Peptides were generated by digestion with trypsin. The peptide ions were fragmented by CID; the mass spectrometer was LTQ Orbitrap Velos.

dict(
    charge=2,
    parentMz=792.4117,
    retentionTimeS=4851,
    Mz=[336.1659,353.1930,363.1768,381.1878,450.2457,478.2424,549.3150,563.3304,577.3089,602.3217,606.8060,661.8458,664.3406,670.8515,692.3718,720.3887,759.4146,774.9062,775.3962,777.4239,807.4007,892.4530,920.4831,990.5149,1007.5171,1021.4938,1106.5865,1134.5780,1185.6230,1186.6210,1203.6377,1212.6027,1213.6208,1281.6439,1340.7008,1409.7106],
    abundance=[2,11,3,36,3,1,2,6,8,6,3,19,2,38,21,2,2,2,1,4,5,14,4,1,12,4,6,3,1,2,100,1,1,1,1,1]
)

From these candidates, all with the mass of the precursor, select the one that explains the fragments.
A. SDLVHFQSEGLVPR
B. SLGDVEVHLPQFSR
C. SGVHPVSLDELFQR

Best fit: C
Matches (b and y ions) = 1 for A, 2 for B and 22 for C.

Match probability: 99%
Fragment matches: a4 = 353.1930; b4-H2O = 363.1768; b4 = 381.1878; y3 = 450.2457; b5 = 478.2424; a6 = 549.3150; y4 = 563.3304; b6 = 577.3089; y10^2+ = 602.3217; y11-H2O^2+ = 661.8458; b7 = 664.3406; y11^2+ = 670.8515; y5 = 692.3718; y12^2+ = 720.3887; b8-H2O = 759.4146; b8 = 777.4239; y6 = 807.4007; b9 = 892.4530; y7 = 920.4831; y8 = 1007.5171; b10 = 1021.4938; y9 = 1106.5865; b11 = 1134.5780; y10-H2O = 1185.6230; y10-H2O isotope = 1186.6210; y10 = 1203.6377; b12 = 1281.6439; y11 = 1340.7008; b13 = 1409.7106